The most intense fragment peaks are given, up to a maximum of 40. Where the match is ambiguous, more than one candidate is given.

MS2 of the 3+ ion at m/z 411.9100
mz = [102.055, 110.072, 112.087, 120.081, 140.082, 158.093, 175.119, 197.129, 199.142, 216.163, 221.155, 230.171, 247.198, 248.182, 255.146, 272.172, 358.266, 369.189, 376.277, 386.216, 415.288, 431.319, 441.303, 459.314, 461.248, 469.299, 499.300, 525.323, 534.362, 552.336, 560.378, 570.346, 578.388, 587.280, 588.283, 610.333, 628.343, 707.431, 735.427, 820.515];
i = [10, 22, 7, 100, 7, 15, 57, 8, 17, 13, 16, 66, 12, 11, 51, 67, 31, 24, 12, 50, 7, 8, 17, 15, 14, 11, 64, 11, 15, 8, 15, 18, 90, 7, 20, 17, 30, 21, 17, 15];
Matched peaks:
y1: 175.119
y2: 272.172
y3: 386.216
y4: 499.300
y5: 628.343
b1: 358.266
b2: 459.314
b4: 735.427
y1-NH3: 158.093
y2-NH3: 255.146
y3-NH3: 369.189
y5-H2O: 610.333
b2-H2O: 441.303
b2-H2O(2+): 221.155
a2: 431.319
a3: 578.388
a4: 707.431
imm E: 102.055
imm R-NH3: 112.087
imm F: 120.081
intact tag: 230.171
Interpretation: [TMT6plex]-KTFEINPR [likely, 65%]; else K[TMT6plex]TFEINPR [unlikely, 35%]
The peaks do not settle the modification site.
Observed mass: 1232.708 Da

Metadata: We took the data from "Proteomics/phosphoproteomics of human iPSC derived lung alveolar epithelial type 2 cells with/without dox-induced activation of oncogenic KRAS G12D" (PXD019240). Taxon: Homo sapiens. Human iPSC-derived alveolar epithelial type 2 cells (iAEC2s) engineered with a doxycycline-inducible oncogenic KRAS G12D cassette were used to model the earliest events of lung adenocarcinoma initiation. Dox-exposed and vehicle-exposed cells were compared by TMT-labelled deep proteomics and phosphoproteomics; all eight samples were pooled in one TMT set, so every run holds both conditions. Sample details: strain: iPSC line with NKX2-1 GFP and SFTPC tdTomato reporters; material: iPSC-derived alveolar epithelial type 2 cells; genotype: doxycycline-inducible KRAS G12D in AAVS1; extract: whole proteome; tmt mix: doxycycline vs vehicle. The digest was prepared with trypsin. Measurements were performed with Q Exactive HF-X as the instrument. Multiply charged fragments may be listed at their singly charged m/z, since the data were charge-deconvoluted.